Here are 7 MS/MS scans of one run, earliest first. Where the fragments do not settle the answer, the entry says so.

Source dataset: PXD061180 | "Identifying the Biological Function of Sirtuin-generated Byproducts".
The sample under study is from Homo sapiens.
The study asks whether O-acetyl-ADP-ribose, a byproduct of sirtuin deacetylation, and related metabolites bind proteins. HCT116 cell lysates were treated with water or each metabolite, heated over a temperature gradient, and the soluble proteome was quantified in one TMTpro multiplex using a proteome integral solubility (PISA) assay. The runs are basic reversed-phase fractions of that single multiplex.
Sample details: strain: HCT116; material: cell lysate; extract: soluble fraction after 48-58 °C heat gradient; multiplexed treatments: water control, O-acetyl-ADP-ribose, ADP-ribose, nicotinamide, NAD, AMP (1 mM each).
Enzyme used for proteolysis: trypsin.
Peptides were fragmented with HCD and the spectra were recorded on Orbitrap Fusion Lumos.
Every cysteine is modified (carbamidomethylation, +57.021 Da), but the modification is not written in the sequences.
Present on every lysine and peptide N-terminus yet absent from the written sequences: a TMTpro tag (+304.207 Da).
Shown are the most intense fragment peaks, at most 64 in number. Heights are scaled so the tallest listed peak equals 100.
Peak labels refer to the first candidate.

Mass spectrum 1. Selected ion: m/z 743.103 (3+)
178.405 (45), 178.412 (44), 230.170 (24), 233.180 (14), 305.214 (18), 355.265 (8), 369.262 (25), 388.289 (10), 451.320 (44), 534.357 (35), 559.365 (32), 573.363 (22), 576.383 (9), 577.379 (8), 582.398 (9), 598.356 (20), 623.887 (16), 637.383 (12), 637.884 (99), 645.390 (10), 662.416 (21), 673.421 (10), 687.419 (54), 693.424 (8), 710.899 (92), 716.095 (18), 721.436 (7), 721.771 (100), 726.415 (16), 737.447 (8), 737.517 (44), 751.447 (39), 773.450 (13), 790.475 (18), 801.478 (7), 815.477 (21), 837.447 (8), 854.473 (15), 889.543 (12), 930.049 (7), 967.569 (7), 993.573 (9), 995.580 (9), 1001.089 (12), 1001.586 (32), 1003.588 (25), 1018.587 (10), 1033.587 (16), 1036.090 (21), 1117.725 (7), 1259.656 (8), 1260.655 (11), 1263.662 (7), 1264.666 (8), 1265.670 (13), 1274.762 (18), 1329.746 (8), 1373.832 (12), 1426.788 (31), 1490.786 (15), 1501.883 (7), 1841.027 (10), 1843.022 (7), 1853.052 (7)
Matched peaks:
ion	m/z
prec-64(3+)	721.771
b6(2+)	637.884
b7(2+)	687.419
y1	451.320
b1	737.517
b8(2+)	751.447
y2-64	534.357
y10-64	1426.788
b1(2+)	369.262
b5(2+)	573.363
y3-64	662.416
b9(2+)	815.477
y2	598.356
cleaved tag	305.214
b6	1274.762
y4-64	790.475
y3	726.415
y10	1490.786
y4	854.473
b7	1373.832
y5-64	889.543
y6-64	1018.587
y4-17	837.447
b8	1501.883
Putative IDs:
  KPD[Dehydrated]TIEVQQM[Oxidation]K 0.45
  KPDT[Dehydrated]IEVQQM[Oxidation]K 0.40

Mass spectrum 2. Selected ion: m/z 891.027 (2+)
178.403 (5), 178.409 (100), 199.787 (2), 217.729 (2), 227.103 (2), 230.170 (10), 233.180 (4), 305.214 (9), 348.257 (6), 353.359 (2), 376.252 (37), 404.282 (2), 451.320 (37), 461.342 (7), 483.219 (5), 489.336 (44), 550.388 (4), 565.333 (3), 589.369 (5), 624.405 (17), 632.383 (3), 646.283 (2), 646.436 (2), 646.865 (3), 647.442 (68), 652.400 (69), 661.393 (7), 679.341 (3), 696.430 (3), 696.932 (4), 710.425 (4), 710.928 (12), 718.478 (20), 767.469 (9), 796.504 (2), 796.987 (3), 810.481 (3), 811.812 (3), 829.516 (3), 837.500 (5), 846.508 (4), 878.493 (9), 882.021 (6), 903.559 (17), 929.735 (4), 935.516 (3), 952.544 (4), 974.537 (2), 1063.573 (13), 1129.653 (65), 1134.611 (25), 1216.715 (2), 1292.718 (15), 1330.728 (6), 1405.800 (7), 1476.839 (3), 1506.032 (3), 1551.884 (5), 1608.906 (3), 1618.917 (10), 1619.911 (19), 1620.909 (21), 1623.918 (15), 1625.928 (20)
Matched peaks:
ion	m/z
b3	652.400
y3	647.442
y8	1129.653
b2	489.336
y1	451.320
b1	376.252
b8	1134.611
y4	718.478
y6	903.559
a3	624.405
y9	1292.718
b7	1063.573
b5	878.493
cleaved tag	305.214
a2	461.342
y10	1405.800
b10	1330.728
prec-18(2+)	882.021
a1	348.257
int. PEGQA	483.219
y2	550.388
b6	935.516
y9(2+)	646.865
y8(2+)	565.333
y5-17	829.516
int. PE	227.103
Putative IDs:
  ALYPEGQAPVK 0.99
Chemical formula: C70[13C]14H135N15[15N]4O22 | Share of listed intensity explained: 62% | Bonds covered: 9 of 10 | Source protein: Transgelin-2 (TAGLN2, P37802) | Species: Homo sapiens

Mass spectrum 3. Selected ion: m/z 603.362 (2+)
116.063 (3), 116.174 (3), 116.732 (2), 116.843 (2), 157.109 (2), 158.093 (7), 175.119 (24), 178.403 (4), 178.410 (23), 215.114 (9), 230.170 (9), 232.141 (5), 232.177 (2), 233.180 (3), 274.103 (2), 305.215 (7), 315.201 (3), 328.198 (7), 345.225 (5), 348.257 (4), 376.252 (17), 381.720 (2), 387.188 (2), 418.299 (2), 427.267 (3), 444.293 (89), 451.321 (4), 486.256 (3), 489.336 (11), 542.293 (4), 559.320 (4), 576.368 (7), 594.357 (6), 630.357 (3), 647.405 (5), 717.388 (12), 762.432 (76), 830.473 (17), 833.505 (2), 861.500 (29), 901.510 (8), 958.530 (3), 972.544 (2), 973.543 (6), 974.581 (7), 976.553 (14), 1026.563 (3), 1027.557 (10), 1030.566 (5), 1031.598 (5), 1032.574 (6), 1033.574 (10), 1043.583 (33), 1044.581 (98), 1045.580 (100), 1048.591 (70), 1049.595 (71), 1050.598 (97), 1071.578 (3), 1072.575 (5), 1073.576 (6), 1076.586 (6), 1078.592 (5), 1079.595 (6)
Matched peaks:
ion	m/z
y4	444.293
b5	762.432
b6	861.500
y1	175.119
y8	830.473
b1	376.252
y7	717.388
b2	489.336
y2-17	215.114
y1-17	158.093
b3	576.368
b7	974.581
y3-17	328.198
cleaved tag	305.215
prec-18(2+)	594.357
b8	1031.598
b4	647.405
y2	232.141
y3	345.225
y5	559.320
a1	348.257
y5-17	542.293
y6	630.357
y4-17	427.267
int. LSAD	387.188
a6	833.505
int. SAD	274.103
y1-18	157.109
Putative IDs:
  ALSADVLGR 0.99
Chemical formula: C46[13C]7H93N13[15N]2O16 | Share of listed intensity explained: 37% | Bonds covered: 8 of 8 | Source protein: T-complex protein 1 subunit eta (CCT7, Q99832) | Species: Homo sapiens

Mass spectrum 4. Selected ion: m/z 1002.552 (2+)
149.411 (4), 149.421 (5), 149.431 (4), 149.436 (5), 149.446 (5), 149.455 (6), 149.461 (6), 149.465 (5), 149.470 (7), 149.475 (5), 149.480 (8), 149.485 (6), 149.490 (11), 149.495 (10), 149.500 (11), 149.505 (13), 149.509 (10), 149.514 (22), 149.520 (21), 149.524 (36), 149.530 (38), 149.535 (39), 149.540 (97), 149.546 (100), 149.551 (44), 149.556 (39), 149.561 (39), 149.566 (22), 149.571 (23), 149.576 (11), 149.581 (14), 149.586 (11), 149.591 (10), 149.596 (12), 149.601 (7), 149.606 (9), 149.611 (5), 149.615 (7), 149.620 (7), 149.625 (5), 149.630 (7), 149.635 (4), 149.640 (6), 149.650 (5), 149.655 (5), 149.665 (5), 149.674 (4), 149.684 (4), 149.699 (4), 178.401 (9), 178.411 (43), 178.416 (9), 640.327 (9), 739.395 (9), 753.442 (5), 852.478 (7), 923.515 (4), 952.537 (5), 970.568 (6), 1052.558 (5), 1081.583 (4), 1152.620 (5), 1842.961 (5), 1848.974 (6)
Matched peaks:
ion	m/z
b3	640.327
b4	739.395
b5	852.478
b7	1052.558
y9	1152.620
y5	753.442
y7	952.537
y8	1081.583
b6	923.515
Putative IDs:
  GYDVIAQ[Deamidated]AQSGTGK 0.40

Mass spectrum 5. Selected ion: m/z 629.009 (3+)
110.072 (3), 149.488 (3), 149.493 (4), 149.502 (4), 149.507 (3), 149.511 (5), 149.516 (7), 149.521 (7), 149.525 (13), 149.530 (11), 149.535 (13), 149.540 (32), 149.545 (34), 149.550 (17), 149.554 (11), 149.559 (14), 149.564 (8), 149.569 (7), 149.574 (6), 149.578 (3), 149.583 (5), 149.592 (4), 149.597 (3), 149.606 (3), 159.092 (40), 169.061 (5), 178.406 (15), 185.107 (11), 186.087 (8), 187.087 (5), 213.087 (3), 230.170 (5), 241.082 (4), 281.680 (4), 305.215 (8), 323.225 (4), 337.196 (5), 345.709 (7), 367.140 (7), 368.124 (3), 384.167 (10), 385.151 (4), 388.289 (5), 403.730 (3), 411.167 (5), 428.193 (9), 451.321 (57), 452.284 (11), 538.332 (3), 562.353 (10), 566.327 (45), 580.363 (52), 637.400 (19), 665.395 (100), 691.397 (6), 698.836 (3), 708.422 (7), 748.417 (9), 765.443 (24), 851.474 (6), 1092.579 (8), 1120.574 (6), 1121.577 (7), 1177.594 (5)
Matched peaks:
ion	m/z
b3	665.395
y1	451.321
y2	580.363
b2	566.327
imm. W	159.092
y4	765.443
a3	637.400
b1	452.284
y2-18	562.353
y4-17	748.417
a7	1092.579
int. GQ	186.087
cleaved tag	305.215
b7 13C	1121.577
int. WD[Dehydrated]T-18	367.140
y3	708.422
y3-18(2+)	345.709
b4	851.474
b7	1120.574
y3-17	691.397
b8	1177.594
int. WD[Dehydrated]T	385.151
y2-18(2+)	281.680
a2	538.332
Putative IDs:
  FNVWD[Dehydrated]TAGQEK 0.50
  FNVWDT[Dehydrated]AGQEK 0.40
Source protein: GTP-binding nuclear protein Ran (RAN, P62826) | Species: Homo sapiens

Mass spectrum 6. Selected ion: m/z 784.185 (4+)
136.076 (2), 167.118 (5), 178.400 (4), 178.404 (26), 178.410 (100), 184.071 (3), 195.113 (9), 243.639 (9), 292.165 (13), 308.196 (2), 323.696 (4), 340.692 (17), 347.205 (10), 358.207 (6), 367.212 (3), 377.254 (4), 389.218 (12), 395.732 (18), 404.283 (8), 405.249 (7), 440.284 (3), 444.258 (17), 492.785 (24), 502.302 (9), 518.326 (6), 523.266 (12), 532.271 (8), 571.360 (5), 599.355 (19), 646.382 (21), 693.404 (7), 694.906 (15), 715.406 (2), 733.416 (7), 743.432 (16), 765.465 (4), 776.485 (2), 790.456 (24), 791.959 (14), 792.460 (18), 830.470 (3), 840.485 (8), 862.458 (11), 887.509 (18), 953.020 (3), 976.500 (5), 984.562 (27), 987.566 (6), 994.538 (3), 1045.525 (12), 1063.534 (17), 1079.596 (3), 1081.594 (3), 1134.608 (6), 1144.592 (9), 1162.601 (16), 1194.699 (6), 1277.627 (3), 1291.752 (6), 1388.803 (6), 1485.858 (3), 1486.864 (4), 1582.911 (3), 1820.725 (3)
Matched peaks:
ion	m/z
y9	984.562
y9(2+)	492.785
y7	790.456
b3	646.382
int. PPPPPL	599.355
y8	887.509
y15(2+) 13C	792.460
y7(2+)	395.732
y8(2+)	444.258
b7	1063.534
y14(2+)	743.432
b8	1162.601
y13(2+)	694.906
y15(2+)	791.959
int. PPP	292.165
int. PPPP	389.218
b7-18	1045.525
b5	862.458
y6(2+)	347.205
int. PPPPL	502.302
int. PP	195.113
b8-18	1144.592
b1	404.283
y16(2+)	840.485
b4	733.416
int. PPPL	405.249
y6	693.404
y11	1194.699
y13	1388.803
b2	518.326
y12	1291.752
a8	1134.608
int. PP-28	167.118
b6	976.500
y14 13C	1486.864
y15	1582.911
y14	1485.858
int. PPL	308.196
b4-18	715.406
Putative IDs:
  VNQSENSVPPPPPPPPPLPPPPPNPIR with an M+1 precursor 0.99
Chemical formula: C139[13C]7H227N35[15N]2O39 | Share of listed intensity explained: 65% | Bonds covered: 18 of 26 | Source protein: Shootin-1 (SHTN1, A0MZ66) | Species: Homo sapiens

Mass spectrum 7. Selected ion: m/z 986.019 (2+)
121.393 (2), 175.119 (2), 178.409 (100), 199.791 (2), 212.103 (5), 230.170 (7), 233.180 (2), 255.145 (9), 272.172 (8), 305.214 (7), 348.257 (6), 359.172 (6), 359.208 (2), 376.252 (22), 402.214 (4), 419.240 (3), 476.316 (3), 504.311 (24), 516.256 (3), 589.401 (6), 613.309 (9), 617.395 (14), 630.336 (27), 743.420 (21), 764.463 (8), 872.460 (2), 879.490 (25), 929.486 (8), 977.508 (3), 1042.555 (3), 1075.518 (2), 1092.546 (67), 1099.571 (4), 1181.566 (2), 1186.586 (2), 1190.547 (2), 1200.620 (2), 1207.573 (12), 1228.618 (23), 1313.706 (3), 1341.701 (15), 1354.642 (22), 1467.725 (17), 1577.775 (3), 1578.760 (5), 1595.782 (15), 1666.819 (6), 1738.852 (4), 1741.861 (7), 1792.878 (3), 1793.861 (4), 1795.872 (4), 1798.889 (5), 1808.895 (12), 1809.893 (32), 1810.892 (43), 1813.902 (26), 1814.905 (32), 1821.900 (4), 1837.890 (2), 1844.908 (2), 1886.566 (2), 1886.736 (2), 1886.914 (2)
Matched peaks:
ion	m/z
y9	1092.546
y5	630.336
b5	879.490
b2	504.311
b8	1228.618
b1	376.252
y11	1354.642
y6	743.420
y12	1467.725
y13	1595.782
b9	1341.701
b3	617.395
y10	1207.573
y5-17	613.309
y2-17	255.145
y8	929.486
y2	272.172
b4	764.463
cleaved tag	305.214
a3	589.401
a1	348.257
int. PNF	359.172
int. PN	212.103
y13-17	1578.760
b7	1099.571
y3-17	402.214
y13-18	1577.775
b6	1042.555
y3	419.240
a2	476.316
prec-17(2+)	977.508
y4-17	516.256
a9	1313.706
y7	872.460
y1	175.119
a8	1200.620
y9-17	1075.518
y10-17	1190.547
Putative IDs:
  AQIFDYGEIPNFPR 0.99
Chemical formula: C86[13C]7H136N20[15N]2O25 | Share of listed intensity explained: 58% | Bonds covered: 12 of 13 | Source protein: Purine nucleoside phosphorylase (PNP, P00491) | Species: Homo sapiens